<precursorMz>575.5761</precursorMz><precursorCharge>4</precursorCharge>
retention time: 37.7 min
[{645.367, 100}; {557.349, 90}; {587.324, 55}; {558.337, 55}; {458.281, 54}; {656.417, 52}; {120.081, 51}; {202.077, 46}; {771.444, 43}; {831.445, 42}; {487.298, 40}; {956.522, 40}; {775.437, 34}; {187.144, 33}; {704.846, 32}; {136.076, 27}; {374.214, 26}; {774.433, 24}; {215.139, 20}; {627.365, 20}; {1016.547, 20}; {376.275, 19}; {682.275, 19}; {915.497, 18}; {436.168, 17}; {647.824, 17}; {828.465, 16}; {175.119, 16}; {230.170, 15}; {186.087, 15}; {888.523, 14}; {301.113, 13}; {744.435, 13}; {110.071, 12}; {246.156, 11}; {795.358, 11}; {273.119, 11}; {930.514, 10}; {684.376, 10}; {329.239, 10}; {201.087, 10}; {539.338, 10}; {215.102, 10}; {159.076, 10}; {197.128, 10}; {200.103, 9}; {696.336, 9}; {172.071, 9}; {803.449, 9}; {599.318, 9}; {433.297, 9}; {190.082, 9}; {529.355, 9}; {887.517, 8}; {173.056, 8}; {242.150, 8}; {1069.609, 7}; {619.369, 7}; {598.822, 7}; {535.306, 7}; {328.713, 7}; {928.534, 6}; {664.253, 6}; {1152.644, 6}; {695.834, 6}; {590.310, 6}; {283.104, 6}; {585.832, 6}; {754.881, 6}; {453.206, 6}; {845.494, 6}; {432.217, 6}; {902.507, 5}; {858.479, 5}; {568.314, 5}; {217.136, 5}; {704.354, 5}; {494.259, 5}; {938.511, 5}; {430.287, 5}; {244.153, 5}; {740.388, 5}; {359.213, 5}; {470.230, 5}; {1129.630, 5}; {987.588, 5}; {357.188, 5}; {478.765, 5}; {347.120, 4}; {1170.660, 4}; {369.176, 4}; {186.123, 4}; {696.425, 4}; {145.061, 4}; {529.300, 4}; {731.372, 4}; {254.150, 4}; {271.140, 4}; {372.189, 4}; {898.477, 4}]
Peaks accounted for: 145.06 -> internal N(deam)G-CO; 159.08 -> internal TG; 172.07 -> internal GN; 173.06 -> internal N(deam)G; 175.12 -> y1; 186.09 -> internal GQ; 187.14 -> internal LT-CO; 197.13 -> internal LT-H2O; 200.10 -> internal QA; 215.10 -> internal VN(deam); 215.14 -> internal LT; 230.17 -> intact tag; 242.15 -> internal QL; 244.15 -> y4++; 246.16 -> y2; 271.14 -> internal GNV; 273.12 -> internal TGN; 301.11 -> internal N(deam)GQ; 329.24 -> b1; 357.19 -> y3-NH3; 372.19 -> internal TGNV; 374.21 -> y3; 430.29 -> a2; 458.28 -> b2; 487.30 -> y4; 529.36 -> a3; 539.34 -> b3-H2O; 557.35 -> b3; 558.34 -> y5; 645.37 -> y6; 656.42 -> b4; 744.44 -> y7; 771.44 -> b5; 828.47 -> b6; 858.48 -> y8; 898.48 -> y9-NH3; 915.50 -> y9; 928.53 -> a7; 938.51 -> b7-H2O; 956.52 -> b7; 1016.55 -> y10; 1069.61 -> b8; 1129.63 -> y11; 1152.64 -> b9-H2O; 1170.66 -> b9
Top hit: (tmt)-VEVVN(deam)GQLTLTGNVSALQAR
Confidence in the match: high, 99%
Molecular formula: C96[13C]4H172N27[15N]O33; Monoisotopic mass: 2298.2746 Da; Error: +0.3 ppm; Share of listed intensity explained: 56%; Bond coverage: 19 of 19; Protein: BON domain-containing protein (EU348_04810, A0A411DJK4); Neutral mass: 2298.275 Da; Order taken from the database: none

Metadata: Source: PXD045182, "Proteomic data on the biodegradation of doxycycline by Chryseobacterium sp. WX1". Sample organism: Chryseobacterium sp. P567. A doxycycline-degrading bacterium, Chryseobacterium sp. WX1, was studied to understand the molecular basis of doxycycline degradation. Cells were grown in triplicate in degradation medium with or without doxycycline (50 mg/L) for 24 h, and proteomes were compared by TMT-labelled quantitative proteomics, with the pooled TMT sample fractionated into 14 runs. The sample: strain: WX1; material: cells; time: 24 h; medium: doxycycline degradation medium. Digestion protease: trypsin. The fragmentation method was HCD, and the measurements were made on Orbitrap Exploris 480.